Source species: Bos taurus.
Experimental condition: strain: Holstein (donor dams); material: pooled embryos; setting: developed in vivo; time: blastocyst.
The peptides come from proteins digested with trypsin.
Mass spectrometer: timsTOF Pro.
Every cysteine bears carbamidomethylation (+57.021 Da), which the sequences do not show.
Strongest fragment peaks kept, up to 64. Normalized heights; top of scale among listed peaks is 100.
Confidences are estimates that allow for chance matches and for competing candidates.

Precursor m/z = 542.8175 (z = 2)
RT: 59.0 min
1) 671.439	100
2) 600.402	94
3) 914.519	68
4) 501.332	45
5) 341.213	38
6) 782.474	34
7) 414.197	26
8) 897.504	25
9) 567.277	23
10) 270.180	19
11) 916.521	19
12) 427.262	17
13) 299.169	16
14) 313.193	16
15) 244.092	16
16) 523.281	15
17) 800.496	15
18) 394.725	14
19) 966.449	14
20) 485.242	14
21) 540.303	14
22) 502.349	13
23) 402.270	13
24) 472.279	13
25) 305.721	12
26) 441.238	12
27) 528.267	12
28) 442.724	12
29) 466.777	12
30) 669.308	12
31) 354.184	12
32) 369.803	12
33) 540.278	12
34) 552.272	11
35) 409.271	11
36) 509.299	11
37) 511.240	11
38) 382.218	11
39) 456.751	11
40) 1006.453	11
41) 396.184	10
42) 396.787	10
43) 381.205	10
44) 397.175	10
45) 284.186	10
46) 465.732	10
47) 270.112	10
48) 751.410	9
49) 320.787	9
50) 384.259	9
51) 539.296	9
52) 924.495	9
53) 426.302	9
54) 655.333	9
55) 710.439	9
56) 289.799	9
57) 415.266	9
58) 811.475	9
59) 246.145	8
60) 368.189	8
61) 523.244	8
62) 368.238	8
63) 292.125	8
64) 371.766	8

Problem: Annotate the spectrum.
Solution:
int DQ 244.092
int AVV 270.180
int QAV 299.169
int AVVA 341.213
y(4)-H2O 384.259
b(4)-H2O 396.184
b(4)-NH3 397.175
y(4) 402.270
b(4) 414.197
b(5) 485.242
y(5) 501.332
b(6)-NH3 567.277
y(6) 600.402
y(7) 671.439
y(8)-NH3 782.474
y(9)-NH3 897.504
y(9) 914.519

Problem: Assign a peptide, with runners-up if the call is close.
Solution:
* GIDQAVVAALK - near certain

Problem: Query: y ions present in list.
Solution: y4, y5, y6, y7 and y9.